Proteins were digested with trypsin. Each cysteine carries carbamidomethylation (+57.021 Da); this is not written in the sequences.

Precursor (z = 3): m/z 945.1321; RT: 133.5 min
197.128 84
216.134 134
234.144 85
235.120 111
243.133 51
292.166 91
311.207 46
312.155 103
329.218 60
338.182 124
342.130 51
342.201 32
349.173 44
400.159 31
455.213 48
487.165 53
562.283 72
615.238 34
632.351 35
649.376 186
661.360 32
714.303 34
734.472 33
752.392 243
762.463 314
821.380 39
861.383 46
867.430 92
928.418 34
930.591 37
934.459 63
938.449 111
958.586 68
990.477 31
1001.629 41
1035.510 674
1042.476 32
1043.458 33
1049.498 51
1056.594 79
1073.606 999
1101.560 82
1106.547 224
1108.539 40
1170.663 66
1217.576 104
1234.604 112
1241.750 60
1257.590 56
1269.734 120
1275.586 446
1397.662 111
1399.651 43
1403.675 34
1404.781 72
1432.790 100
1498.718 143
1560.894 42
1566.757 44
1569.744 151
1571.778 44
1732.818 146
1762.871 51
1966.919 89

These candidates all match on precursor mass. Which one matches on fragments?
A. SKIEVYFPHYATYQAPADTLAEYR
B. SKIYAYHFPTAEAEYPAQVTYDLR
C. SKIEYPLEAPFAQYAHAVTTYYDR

SKIEVYFPHYATYQAPADTLAEYR, labeled A. The number of matched b and y ions is 15 for A, 2 for B and 2 for C.

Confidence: firm
Explained peaks:
m/z 338.182: y2
m/z 752.392: y6
m/z 867.430: y7
m/z 938.449: y8
m/z 1035.510: y9
m/z 1106.547: y10
m/z 1234.604: y11
m/z 1397.662: y12
m/z 1498.718: y13
m/z 1569.744: y14
m/z 1732.818: y15
m/z 1966.919: y17
m/z 216.134: b2
m/z 329.218: b3
m/z 1101.560: b9
m/z 1217.576: y11-NH3
m/z 311.207: b3-H2O
m/z 342.201: IEV internal
Apparently also in the isolation window: RLHLEIPVDPVYKPEDLCVNVDSK (3+), giving y2 234.144, y3 349.173, y5 562.283, b5 649.376, b6 762.463, y7 821.380, y8 934.459, b8 958.586, y9 1049.498, b9 1073.606, b10 1170.663, b11 1269.734, y11 1275.586, y12 1403.675, b12 1432.790, b13 1560.894, y15 1762.871